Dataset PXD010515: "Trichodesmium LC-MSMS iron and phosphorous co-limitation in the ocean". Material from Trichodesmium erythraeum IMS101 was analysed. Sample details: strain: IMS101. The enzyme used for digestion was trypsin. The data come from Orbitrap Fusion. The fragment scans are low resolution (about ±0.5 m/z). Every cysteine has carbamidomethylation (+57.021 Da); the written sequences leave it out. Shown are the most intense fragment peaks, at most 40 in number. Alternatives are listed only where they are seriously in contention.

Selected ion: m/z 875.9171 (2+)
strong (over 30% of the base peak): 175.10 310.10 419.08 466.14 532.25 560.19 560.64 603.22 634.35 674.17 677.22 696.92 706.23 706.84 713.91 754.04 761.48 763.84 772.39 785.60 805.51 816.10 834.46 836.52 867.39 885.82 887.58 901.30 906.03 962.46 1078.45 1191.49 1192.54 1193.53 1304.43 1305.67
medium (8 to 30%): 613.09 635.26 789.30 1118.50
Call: HGDHLNDQTVSLCVR (prob. 99%)
Modifications: only the fixed ones
Bond coverage: 7 of 14
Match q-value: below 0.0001
Organism: Trichodesmium erythraeum
Precursor neutral mass: 1749.820 Da
Order not fixed by the main ion series: H1-D3, H4-L5, T9-V10, S11-V14
Fragment assignments: 1191.49 = y10; 962.46 = y8; 310.10 = b3; 634.35 = y5; 834.46 = y7; 175.10 = y1; 532.25 = a5; 560.19 = b5; 674.17 = b6; 789.30 = b7